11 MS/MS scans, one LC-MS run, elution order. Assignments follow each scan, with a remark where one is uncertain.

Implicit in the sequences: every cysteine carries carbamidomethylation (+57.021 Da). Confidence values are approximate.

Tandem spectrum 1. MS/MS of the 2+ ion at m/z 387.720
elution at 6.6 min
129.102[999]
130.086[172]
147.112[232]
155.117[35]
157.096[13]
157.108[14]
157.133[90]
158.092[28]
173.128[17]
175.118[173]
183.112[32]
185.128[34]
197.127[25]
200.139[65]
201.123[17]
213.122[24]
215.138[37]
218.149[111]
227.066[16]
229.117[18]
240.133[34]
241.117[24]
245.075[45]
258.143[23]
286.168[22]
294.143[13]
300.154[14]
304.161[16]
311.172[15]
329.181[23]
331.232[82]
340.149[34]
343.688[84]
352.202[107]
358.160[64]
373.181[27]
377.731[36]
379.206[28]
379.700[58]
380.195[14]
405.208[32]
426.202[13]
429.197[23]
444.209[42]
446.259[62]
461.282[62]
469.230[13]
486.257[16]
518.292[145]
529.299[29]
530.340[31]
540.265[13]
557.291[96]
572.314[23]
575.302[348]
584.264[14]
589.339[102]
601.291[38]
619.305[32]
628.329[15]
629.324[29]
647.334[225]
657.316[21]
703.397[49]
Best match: AKEDLAK
Match probability: 0.99
Alternative assignments: -
Backbone bonds with an ion: 6 of 6
Order not fixed by the main ion series: none
Peaks accounted for: 129.102 is y1-H2O | 575.302 is y5 | 147.112 is y1 | 130.086 is y1-NH3 | 218.149 is y2 | 352.202 is y6²⁺ | 557.291 is b5 | 343.688 is y6-NH3²⁺ | 331.232 is y3 | 200.139 is b2 | 358.160 is internal EDL | 446.259 is y4 | 703.397 is y6 | 444.209 is b4 | 340.149 is internal EDL-H2O | 183.112 is b2-NH3 | 529.299 is a5 | 379.206 is parent-NH3²⁺ | 329.181 is b3 | 429.197 is internal EDLA | 201.123 is y2-NH3 | 486.257 is internal KEDL | 311.172 is b3-H2O | 628.329 is b6 | 300.154 is internal DLA | 426.202 is b4-H2O | 540.265 is b5-NH3

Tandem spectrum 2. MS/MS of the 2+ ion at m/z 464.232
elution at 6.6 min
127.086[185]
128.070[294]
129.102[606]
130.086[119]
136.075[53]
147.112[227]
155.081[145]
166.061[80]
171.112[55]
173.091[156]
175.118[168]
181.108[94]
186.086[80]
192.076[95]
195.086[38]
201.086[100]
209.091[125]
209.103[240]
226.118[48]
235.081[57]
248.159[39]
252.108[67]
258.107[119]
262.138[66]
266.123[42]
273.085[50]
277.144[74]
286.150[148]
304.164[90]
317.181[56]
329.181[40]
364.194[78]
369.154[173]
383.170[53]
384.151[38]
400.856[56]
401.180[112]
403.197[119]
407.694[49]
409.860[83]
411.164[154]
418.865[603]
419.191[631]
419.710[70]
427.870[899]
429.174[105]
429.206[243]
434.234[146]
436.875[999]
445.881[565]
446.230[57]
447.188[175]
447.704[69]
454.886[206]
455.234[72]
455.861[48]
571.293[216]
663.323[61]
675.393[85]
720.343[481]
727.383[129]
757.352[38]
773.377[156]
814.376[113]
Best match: AEGVHTSAR
Match probability: 0.90
Alternative assignments: -
Backbone bonds with an ion: 5 of 8
Taxon: Mus musculus
Order not fixed by the main ion series: A1-E2, T6-A8
Peaks accounted for: 571.293 is y5 | 175.118 is y1 | 173.091 is a2 | 286.150 is y5²⁺ | 434.234 is y4 | 727.383 is y7 | 258.107 is b3 | 201.086 is b2 | 364.194 is y7²⁺ | 277.144 is y5-H2O²⁺ | 455.234 is parent-H2O²⁺ | 419.710 is y8-H2O²⁺

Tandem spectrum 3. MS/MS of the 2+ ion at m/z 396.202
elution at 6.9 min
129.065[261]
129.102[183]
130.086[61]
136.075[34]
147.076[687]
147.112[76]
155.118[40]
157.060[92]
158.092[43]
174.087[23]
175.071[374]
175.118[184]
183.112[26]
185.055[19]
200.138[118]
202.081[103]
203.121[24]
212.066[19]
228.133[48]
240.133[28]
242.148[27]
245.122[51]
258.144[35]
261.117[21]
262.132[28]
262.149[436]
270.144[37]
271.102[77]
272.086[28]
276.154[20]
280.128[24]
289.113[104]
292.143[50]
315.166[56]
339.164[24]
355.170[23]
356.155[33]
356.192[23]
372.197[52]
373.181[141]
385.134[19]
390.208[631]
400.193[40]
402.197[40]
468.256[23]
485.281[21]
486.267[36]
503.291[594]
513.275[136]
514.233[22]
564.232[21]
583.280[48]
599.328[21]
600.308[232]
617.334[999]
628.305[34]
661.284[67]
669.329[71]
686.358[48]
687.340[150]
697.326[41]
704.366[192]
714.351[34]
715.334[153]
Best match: SSNLQSR
Match probability: 0.99
Alternative assignments: -
Backbone bonds with an ion: 6 of 6
Order not fixed by the main ion series: none
Peaks accounted for: 617.334 is y5 | 147.076 is a2 | 390.208 is y3 | 503.291 is y4 | 262.149 is y2 | 175.071 is b2 | 600.308 is y5-NH3 | 704.366 is y6 | 175.118 is y1 | 687.340 is y6-NH3 | 373.181 is y3-NH3 | 200.138 is internal NL-CO | 289.113 is b3 | 202.081 is internal SN | 157.060 is b2-H2O | 271.102 is b3-H2O | 315.166 is internal SNL | 372.197 is y3-H2O | 245.122 is y2-NH3 | 686.358 is y6-H2O | 228.133 is internal NL | 158.092 is y1-NH3 | 402.197 is b4 | 486.267 is y4-NH3 | 272.086 is b3-NH3 | 242.148 is internal LQ | 174.087 is internal SN-CO | 356.192 is internal NLQ | 261.117 is a3 | 599.328 is y5-H2O | 485.281 is y4-H2O

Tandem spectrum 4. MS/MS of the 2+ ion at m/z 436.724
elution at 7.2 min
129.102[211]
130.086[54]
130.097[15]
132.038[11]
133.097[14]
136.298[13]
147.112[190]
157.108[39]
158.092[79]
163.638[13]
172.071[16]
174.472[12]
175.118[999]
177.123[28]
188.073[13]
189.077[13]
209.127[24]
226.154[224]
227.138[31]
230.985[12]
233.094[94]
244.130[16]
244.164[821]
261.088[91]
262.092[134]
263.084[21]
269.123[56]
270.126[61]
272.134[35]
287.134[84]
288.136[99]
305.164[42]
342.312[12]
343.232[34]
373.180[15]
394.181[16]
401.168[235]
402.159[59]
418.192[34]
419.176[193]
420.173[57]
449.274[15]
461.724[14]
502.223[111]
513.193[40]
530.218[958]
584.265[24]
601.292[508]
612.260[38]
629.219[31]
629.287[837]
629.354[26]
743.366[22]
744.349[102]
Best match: RDEEVPK
Match probability: 0.90
Alternative assignments: -
Backbone bonds with an ion: 4 of 6
Taxon: Mus musculus
Order not fixed by the main ion series: R1-D2
Peaks accounted for: 530.218 is b4 | 629.287 is b5 | 244.164 is y2 | 601.292 is a5 | 226.154 is y2-H2O | 129.102 is y1-H2O | 147.112 is y1 | 502.223 is a4 | 130.086 is y1-NH3 | 513.193 is b4-NH3 | 612.260 is b5-NH3 | 272.134 is b2 | 343.232 is y3 | 227.138 is y2-NH3 | 373.180 is a3

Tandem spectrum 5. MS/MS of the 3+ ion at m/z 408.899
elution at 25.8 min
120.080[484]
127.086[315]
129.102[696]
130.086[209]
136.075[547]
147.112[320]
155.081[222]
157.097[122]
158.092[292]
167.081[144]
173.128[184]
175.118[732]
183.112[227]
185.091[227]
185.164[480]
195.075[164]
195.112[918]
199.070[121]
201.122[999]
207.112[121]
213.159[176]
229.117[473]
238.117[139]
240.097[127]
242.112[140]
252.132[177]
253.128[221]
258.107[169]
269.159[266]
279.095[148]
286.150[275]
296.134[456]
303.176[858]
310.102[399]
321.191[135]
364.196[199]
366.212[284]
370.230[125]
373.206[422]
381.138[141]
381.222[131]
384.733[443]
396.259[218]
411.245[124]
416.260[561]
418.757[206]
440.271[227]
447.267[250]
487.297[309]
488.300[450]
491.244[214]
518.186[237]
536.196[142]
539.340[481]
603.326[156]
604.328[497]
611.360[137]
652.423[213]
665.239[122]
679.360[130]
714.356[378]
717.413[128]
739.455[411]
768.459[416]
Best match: VEVEPAKVPEK
Match probability: 0.90
Alternative assignments: -
Backbone bonds with an ion: 4 of 10
Taxon: Mus musculus
Order not fixed by the main ion series: V1-E2, V3-E4, P5-V8, P9-E10
Peaks accounted for: 201.122 is a2 | 129.102 is y1-H2O | 229.117 is b2 | 384.733 is y7²⁺ | 373.206 is y3 | 768.459 is y7 | 147.112 is y1 | 130.086 is y1-NH3
Probable co-eluting peptide: QEYDEAGPSIVHRK/4 at m/z 407.95, with 258.107 is b2 | 440.271 is y3 | 536.196 is b4 | 539.340 is y4 | 652.423 is y5 | 665.239 is b5 | 739.455 is y6

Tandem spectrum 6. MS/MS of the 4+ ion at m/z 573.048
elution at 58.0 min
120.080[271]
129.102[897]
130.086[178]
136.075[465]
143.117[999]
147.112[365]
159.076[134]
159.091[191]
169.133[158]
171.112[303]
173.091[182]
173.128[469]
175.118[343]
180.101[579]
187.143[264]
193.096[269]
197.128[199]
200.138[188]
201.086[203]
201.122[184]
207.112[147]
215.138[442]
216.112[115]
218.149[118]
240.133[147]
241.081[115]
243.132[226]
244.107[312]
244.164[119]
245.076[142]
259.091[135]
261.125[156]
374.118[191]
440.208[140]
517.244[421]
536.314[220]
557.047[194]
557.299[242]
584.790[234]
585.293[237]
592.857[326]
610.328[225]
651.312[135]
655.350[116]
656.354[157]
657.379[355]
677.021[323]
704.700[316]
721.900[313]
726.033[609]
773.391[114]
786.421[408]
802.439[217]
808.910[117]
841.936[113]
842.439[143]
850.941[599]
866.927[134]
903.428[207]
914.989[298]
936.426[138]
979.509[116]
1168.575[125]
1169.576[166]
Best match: IM[Oxidation]AEKEEEELLRPVTTTQR
Match probability: 0.99
Alternative assignments: -
Backbone bonds with an ion: 13 of 18
Taxon: Mus musculus
Order not fixed by the main ion series: L11-R12, P13-V14, T15-Q18
Peaks accounted for: 726.033 is y18³⁺ | 850.941 is y14²⁺ | 786.421 is y13²⁺ | 657.379 is y11²⁺ | 175.118 is y1 | 592.857 is y10²⁺ | 677.021 is y17³⁺ | 721.900 is y12²⁺ | 914.989 is y15²⁺ | 557.299 is parent-CH4SO⁴⁺+i | 610.328 is y15³⁺ | 536.314 is y9²⁺ | 802.439 is y7 | 197.128 is b2-CH4SO | 557.047 is parent-CH4SO⁴⁺ | 261.125 is b2 | 842.439 is b14²⁺ | 979.509 is y16²⁺ | 841.936 is y14-H2O²⁺

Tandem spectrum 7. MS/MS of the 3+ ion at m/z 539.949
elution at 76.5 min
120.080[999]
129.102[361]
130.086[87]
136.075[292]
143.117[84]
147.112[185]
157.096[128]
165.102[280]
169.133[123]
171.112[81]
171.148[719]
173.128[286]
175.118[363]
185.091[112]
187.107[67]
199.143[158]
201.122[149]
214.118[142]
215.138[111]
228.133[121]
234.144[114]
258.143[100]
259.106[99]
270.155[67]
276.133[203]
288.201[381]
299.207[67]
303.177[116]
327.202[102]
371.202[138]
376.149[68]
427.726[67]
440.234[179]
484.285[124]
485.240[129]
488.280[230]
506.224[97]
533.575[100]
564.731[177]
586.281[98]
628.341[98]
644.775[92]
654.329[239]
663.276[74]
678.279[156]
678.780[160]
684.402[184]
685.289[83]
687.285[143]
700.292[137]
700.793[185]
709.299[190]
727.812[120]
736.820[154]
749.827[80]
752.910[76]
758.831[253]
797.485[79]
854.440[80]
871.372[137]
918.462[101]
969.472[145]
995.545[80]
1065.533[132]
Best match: FQSPVDM[Oxidation]LSILHSK
Match probability: 0.99
Alternative assignments: -
Backbone bonds with an ion: 8 of 13
Taxon: Mus musculus
Order not fixed by the main ion series: F1-Q2, P4-M7, S9-I10
Peaks accounted for: 120.080 is Imm-F | 129.102 is y1-H2O | 276.133 is b2 | 147.112 is y1 | 684.402 is y6 | 371.202 is y3 | 484.285 is y4 | 234.144 is y2 | 259.106 is b2-NH3 | 628.341 is y11²⁺ | 130.086 is y1-NH3 | 995.545 is y9-CH4SO | 797.485 is y7 | 376.149 is internal DM[Oxidation]L
Probable co-eluting peptide: LNMHPYDLTVDSLDVHAGR/4 at m/z 539.02, with 175.118 is y1 | 228.133 is b2 | 303.177 is y3 | 440.234 is y4 | 654.329 is y6 | 854.440 is y8 | 871.372 is b7 | 969.472 is y9

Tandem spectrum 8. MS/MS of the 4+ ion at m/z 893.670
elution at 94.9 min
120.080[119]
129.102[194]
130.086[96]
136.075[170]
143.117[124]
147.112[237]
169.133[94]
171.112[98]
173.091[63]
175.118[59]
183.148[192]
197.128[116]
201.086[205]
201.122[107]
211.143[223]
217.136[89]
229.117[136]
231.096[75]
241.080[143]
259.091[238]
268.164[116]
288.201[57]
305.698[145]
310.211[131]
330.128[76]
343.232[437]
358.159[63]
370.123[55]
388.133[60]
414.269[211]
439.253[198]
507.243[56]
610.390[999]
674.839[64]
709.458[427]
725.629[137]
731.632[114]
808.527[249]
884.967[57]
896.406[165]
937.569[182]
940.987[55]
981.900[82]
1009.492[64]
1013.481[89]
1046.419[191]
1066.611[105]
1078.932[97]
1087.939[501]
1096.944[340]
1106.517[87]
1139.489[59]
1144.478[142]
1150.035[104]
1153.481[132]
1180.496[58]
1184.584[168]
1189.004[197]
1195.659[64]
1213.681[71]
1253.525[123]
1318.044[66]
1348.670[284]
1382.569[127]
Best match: EEYIHEEEEHLHEEEETIAEEEVVPVAPVK
Match probability: 0.90
Alternative assignments: -
Backbone bonds with an ion: 14 of 29
Taxon: Mus musculus
Order not fixed by the main ion series: Y3-E15, P25-V26, P28-V29
Peaks accounted for: 610.390 is y6 | 1087.939 is b17-H2O²⁺ | 343.232 is y3 | 709.458 is y7 | 1096.944 is b17²⁺ | 808.527 is y8 | 259.091 is b2 | 147.112 is y1 | 414.269 is y4 | 201.086 is internal AE | 1189.004 is b19²⁺ | 129.102 is y1-H2O | 1046.419 is b16²⁺ | 937.569 is y9 | 136.075 is Imm-Y | 305.698 is y6²⁺ | 241.080 is b2-H2O | 1144.478 is b18-H2O²⁺ | 229.117 is internal EV | 1153.481 is b18²⁺ | 1382.569 is b22²⁺ | 143.117 is internal VA-CO | 1253.525 is b20²⁺ | 268.164 is internal PVA | 197.128 is internal VP | 731.632 is b17³⁺ | 201.122 is internal EV-CO | 1066.611 is y10 | 171.112 is internal VA | 130.086 is y1-NH3 | 169.133 is internal VP-CO | 981.900 is b15²⁺ | 330.128 is internal AEE | 231.096 is a2 | 1318.044 is b21²⁺ | 1195.659 is y11 | 173.091 is internal AE-CO | 358.159 is internal EEV | 388.133 is internal EEE | 370.123 is internal EEE-H2O

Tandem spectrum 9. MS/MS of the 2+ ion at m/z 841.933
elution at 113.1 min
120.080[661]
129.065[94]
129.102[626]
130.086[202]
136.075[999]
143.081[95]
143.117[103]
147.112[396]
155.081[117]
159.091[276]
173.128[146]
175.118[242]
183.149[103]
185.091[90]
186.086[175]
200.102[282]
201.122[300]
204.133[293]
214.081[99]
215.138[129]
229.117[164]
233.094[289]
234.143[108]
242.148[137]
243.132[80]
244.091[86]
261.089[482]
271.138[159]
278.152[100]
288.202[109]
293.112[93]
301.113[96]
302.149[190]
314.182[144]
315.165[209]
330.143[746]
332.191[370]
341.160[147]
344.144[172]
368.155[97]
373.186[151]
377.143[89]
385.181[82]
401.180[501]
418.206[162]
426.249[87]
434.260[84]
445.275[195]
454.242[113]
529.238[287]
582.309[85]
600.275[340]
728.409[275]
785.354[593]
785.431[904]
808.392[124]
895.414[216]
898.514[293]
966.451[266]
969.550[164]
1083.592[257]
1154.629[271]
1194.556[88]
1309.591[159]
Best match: [Gln->pyro-Glu]-QFAAQANAIGPWIQGK
Match probability: 0.99
Alternative assignments: -
Backbone bonds with an ion: 12 of 15
Taxon: Mus musculus
Order not fixed by the main ion series: Q1-A3, P11-W12
Peaks accounted for: 785.431 is y7 | 330.143 is b3 | 120.080 is Imm-F | 129.102 is y1-H2O | 785.354 is b8 | 401.180 is b4 | 147.112 is y1 | 332.191 is y3 | 600.275 is b6 | 204.133 is y2 | 898.514 is y8 | 529.238 is b5 | 200.102 is internal AQ | 159.091 is Imm-W | 728.409 is y6 | 1154.629 is y11 | 1083.592 is y10 | 315.165 is y3-NH3 | 130.086 is y1-NH3 | 445.275 is y4 | 302.149 is a3 | 186.086 is internal AN | 969.550 is y9 | 418.206 is internal FAAQ | 271.138 is internal AAQ | 373.186 is a4 | 341.160 is internal GPW | 314.182 is y3-H2O | 242.148 is internal IQ | 155.081 is internal GP | 454.242 is internal IGPW | 143.081 is internal AA | 385.181 is internal AQAN

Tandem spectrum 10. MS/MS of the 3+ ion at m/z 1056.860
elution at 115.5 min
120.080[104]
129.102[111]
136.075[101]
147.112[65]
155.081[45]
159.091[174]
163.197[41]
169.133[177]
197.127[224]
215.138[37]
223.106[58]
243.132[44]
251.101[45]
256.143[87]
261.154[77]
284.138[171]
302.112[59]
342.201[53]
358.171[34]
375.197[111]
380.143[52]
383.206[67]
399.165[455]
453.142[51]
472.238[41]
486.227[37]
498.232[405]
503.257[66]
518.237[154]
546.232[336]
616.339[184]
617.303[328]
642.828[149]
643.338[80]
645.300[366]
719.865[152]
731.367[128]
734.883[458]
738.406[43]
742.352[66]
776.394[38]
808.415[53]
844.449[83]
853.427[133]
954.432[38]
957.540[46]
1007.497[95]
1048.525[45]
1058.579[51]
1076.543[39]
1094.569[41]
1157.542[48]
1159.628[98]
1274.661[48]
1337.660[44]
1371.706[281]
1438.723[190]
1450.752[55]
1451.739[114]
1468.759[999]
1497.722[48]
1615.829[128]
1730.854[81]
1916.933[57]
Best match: EIVIYQDDLEGDVQIPGPPTNVQASEVSR
Match probability: 0.60
Alternative assignments: other [0.40]
Peaks accounted for: 1438.723 is y14 | 719.865 is y14²⁺ | 642.828 is y12²⁺ | 136.075 is Imm-Y | 1730.854 is b15 | 342.201 is b3 | 243.132 is b2 | 776.394 is y7 | 215.138 is a2
Probable co-eluting peptide: VPWDFPPDTTLLDLQNNK/2 at m/z 1057.03, with 147.112 is y1 | 197.127 is b2 | 261.154 is y2 | 375.197 is y3 | 383.206 is b3 | 498.232 is b4 | 503.257 is y4 | 616.339 is y5 | 645.300 is b5 | 731.367 is y6 | 742.352 is b6 | 844.449 is y7 | 954.432 is b8 | 1058.579 is y9 | 1159.628 is y10 | 1274.661 is y11 | 1371.706 is y12 | 1468.759 is y13 | 1497.722 is b13 | 1615.829 is y14 | 1916.933 is y16

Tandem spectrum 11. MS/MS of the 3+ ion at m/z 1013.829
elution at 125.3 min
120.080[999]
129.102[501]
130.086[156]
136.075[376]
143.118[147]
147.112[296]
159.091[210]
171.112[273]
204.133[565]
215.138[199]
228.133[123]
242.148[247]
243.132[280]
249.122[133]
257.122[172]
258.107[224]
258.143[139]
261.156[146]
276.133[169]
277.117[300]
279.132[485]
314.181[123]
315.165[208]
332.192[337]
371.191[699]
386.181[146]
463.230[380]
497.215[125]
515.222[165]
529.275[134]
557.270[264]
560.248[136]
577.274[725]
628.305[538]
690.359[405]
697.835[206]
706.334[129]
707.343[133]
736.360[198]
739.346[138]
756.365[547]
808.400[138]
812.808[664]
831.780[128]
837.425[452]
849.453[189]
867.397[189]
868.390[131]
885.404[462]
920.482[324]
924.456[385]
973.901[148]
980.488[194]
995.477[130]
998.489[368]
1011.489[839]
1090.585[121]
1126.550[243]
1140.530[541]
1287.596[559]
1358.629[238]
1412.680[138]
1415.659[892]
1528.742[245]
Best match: LEQWAQELQQTGVLGAFESSFLNMQGK
Match probability: 0.99
Alternative assignments: -
Backbone bonds with an ion: 23 of 26
Taxon: Mus musculus
Order not fixed by the main ion series: L1-E2, Q10-G12
Peaks accounted for: 120.080 is Imm-F | 1415.659 is y13 | 1011.489 is y9 | 577.274 is y5 | 371.191 is b3 | 204.133 is y2 | 1287.596 is y11 | 756.365 is b6 | 1140.530 is y10 | 628.305 is b5 | 129.102 is y1-H2O | 885.404 is b7 | 837.425 is y7 | 690.359 is y6 | 924.456 is y8 | 463.230 is y4 | 998.489 is b8 | 332.192 is y3 | 277.117 is internal FE | 147.112 is y1 | 243.132 is b2 | 171.112 is internal LG | 557.270 is b4 | 242.148 is internal LQ | 1528.742 is y14 | 1126.550 is b9 | 1358.629 is y12 | 258.107 is internal EQ | 159.091 is Imm-W | 315.165 is y3-NH3 | 215.138 is a2 | 980.488 is b8-H2O | 867.397 is b7-H2O | 257.122 is internal QQ | 276.133 is internal GAF | 515.222 is internal EQWA | 130.086 is y1-NH3 | 143.118 is internal LG-CO | 386.181 is internal QWA | 258.143 is internal TGV | 1412.680 is b12 | 560.248 is y5-NH3 | 529.275 is a4 | 249.122 is internal FE-CO | 228.133 is internal LN | 314.181 is y3-H2O

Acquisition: The sample is from Mus musculus. Sample conditions: strain: C57BL/6J; material: quadriceps muscle; extract: multiplexed kinase inhibitor bead enrichment. Digestion: trypsin. Fragmentation by HCD; spectra measured on Q Exactive HF.